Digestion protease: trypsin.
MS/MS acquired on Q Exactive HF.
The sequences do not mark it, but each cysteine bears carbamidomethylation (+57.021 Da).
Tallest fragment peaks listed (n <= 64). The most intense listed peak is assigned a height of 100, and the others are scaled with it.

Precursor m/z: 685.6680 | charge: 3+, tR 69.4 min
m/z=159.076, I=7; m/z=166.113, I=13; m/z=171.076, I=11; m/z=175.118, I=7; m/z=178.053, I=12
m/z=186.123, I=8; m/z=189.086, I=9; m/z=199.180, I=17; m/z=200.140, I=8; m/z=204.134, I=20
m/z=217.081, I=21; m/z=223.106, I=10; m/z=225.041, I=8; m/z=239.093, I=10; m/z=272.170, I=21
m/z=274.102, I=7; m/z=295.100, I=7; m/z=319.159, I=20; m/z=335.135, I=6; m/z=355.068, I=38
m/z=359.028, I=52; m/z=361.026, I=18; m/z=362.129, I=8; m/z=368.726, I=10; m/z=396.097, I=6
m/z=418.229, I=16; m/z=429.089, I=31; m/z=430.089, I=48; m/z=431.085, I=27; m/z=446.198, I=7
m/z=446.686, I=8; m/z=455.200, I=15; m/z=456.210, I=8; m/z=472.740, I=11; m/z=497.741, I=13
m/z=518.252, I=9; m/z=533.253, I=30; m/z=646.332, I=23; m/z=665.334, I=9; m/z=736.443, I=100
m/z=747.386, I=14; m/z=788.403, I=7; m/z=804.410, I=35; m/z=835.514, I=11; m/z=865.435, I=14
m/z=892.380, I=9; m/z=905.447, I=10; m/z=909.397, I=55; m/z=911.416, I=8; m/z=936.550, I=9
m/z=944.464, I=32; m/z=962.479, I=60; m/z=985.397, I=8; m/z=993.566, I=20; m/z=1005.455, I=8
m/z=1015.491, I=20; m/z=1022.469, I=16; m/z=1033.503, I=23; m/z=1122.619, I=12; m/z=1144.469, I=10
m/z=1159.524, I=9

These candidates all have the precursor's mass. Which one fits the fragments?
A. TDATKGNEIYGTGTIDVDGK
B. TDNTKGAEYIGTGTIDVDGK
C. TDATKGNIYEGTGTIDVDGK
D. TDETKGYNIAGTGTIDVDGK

Best fit: D

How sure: 99%
Peak assignments:
204.134 → y_2
319.159 → y_3
418.229 → y_4
533.253 → y_5
646.332 → y_6
747.386 → y_7
804.410 → y_8
905.447 → y_9
962.479 → y_10
1033.503 → y_11
217.081 → b_2
909.397 → b_8
455.200 → b_8 2+
1022.469 → b_9
186.123 → y_2-H2O
944.464 → y_10-H2O
472.740 → y_10-H2O 2+
1015.491 → y_11-H2O
892.380 → b_8-NH3
446.198 → b_8-H2O 2+
446.686 → b_8-NH3 2+
1005.455 → b_9-NH3
189.086 → a_2
159.076 → internal-GT
335.135 → internal-GYN